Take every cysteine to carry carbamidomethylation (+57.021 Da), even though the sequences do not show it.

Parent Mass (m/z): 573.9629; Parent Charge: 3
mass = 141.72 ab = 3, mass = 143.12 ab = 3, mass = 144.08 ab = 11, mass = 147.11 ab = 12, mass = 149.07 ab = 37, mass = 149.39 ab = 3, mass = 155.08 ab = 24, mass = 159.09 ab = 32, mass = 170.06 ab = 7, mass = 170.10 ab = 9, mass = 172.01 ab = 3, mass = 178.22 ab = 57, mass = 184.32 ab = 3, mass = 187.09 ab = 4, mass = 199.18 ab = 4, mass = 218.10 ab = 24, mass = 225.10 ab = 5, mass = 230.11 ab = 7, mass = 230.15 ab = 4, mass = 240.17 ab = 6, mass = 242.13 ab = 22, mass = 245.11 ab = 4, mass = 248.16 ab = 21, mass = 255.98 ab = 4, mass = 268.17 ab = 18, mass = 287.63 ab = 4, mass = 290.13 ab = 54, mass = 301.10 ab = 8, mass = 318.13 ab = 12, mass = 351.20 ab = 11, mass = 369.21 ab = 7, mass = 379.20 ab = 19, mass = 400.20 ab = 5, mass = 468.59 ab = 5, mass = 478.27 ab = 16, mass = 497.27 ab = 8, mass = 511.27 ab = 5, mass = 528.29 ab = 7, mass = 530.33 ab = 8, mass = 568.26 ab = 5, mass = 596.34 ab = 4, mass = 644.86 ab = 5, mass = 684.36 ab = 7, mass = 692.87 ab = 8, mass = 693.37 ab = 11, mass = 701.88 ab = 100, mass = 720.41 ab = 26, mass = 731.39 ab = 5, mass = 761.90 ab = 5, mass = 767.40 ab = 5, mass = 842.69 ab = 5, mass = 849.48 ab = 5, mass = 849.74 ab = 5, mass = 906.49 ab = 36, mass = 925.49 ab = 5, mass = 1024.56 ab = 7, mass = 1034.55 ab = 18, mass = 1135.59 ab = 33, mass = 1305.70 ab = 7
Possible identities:
#1 WMPGITQWK[+114.0429]VMTK (99%)
Modifications: a diglycine remnant of ubiquitin on K9
Chemical formula: C79H122N20O19S2
Bond coverage: 11 of 12
Organism: Homo sapiens
Interpreted peaks: 147.11 -> y1, 155.08 -> int. PG, 159.09 -> imm. W, 230.11 -> int. TQ, 230.15 -> y2-H2O, 248.16 -> y2, 268.17 -> int. PGI, 290.13 -> a2, 318.13 -> b2, 369.21 -> int. PGIT, 379.20 -> y3, 478.27 -> y4, 497.27 -> int. PGITQ, 693.37 -> y11-NH3 2+, 701.88 -> y11 2+, 720.41 -> y5, 767.40 -> y12 2+, 906.49 -> y6, 1034.55 -> y7, 1135.59 -> y8, 1305.70 -> y10

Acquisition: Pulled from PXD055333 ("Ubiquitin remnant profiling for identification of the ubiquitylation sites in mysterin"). Species: Homo sapiens. Digestion was done with trypsin. Instrument = Orbitrap Fusion Lumos; fragmentation = HCD.